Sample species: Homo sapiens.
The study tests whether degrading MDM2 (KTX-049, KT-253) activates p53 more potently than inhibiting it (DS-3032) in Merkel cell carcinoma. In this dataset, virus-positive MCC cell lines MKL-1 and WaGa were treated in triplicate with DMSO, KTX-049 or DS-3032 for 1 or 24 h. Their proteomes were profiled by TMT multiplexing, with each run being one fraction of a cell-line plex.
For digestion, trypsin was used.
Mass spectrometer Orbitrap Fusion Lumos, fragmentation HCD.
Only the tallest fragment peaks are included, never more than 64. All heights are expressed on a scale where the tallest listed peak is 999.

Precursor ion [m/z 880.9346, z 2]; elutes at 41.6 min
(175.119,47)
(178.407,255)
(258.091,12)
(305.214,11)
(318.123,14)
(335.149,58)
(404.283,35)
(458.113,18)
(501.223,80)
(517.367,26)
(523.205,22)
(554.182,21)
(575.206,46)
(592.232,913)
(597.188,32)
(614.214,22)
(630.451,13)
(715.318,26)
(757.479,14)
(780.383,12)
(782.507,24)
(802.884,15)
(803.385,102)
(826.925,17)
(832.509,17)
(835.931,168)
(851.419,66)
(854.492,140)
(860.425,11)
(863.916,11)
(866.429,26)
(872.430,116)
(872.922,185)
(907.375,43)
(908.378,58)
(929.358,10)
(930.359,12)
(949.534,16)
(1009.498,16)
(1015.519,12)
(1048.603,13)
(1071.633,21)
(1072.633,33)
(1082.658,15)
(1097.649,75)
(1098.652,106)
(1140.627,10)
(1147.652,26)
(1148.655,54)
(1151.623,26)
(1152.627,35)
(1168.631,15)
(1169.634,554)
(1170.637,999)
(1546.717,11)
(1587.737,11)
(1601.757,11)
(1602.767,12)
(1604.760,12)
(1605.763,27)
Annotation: y1+ +R (175.119) | y2+ +C(cam) (335.149) | y4+ +PC(cam) (592.232) | y7+ +SLD (907.375) | b1+ +(tmtpro)-V (404.283) | b2+ +L (517.367) | b3+ +I (630.451) | b5+ +SD(na) (854.492) | b8+ +SLD (1169.634) | y2-NH3+ (318.123) | y4-NH3+ (575.206) | b8-H2O+ (1151.623) | int. PC(cam) (258.091) | tag ion (305.214) | b8-H2O+ 13C (1152.627)
Candidates, best first:
1) (tmtpro)-VLISDSLDPC(cam)C(cam)R with a sodium ion in place of a proton (+21.982 Da) (unlocalised) (prob. 90%)
Protein: D-3-phosphoglycerate dehydrogenase (PHGDH, O43175) | Species: Homo sapiens | Observed mass: 1759.855 Da